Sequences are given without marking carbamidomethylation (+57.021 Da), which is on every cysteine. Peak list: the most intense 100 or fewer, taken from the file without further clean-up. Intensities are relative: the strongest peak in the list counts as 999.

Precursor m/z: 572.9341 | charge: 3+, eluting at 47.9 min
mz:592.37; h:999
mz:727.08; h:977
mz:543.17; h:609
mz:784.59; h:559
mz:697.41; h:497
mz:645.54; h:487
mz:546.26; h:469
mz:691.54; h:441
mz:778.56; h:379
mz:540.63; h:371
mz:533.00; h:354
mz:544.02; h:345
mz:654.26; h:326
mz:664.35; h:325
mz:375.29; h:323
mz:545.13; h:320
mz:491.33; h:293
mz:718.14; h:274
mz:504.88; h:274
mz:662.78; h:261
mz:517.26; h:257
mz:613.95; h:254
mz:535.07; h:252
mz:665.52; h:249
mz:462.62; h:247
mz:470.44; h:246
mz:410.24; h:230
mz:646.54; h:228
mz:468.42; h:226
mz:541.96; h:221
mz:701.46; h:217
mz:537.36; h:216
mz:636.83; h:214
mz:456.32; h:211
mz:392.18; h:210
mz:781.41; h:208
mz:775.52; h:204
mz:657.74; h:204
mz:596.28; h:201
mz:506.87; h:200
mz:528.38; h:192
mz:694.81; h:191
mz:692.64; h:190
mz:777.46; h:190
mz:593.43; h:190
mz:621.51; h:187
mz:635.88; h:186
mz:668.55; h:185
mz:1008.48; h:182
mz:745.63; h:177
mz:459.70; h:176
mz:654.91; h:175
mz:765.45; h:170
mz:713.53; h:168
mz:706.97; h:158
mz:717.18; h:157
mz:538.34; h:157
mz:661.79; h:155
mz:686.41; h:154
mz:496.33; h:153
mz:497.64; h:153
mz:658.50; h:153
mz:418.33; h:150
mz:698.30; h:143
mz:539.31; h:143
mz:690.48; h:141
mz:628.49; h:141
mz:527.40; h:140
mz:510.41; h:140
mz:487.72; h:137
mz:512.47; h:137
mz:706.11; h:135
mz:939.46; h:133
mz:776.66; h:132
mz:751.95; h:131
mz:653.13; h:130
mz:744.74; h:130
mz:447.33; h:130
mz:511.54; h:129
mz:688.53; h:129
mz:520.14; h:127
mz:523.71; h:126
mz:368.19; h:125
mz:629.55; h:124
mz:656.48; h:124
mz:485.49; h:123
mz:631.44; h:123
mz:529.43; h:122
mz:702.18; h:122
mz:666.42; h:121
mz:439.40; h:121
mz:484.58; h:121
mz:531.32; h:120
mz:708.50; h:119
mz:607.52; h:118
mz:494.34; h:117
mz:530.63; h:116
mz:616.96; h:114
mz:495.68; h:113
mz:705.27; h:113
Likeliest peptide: MDYWGQGTSVTVSSAK (near certain, 99%)
PTMs: none | Molecular formula: C74H113N19O26S | Theoretical neutral mass: 1715.7825 Da | Mass error: -1.2 ppm | Share of listed intensity explained: 20% | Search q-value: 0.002 | Specificity: one end was not made by the enzyme | Residues the ladder does not order: M1-Y3, G7-T8, V12-S13, S14-K16
What each peak is: 592.37 y6, 691.54 y7, 778.56 y8, 533.00 y11++, 491.33 y5, 613.95 b11++, 470.44 b8++, 410.24 b3, 392.18 y4 or b3-H2O, 781.41 b6, 596.28 b4, 692.64 y7 isotope, 593.43 y6 isotope, 706.97 b13++, 939.46 b8

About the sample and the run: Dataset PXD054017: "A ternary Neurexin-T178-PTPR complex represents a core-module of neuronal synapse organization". The study covers Mus musculus and Rattus norvegicus. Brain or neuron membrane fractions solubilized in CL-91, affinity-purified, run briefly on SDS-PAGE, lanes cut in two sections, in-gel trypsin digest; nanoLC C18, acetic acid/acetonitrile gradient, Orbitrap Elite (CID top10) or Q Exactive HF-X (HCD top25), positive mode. Conditions of this sample: material: brain membrane fraction; genotype: HA-CBLN1 knock-in; treatment: affinity purification with anti-HA-CBLN1; method: Orbitrap Elite, CID top10. Protease for the digest: trypsin. The fragment scans are low resolution (about ±0.5 m/z).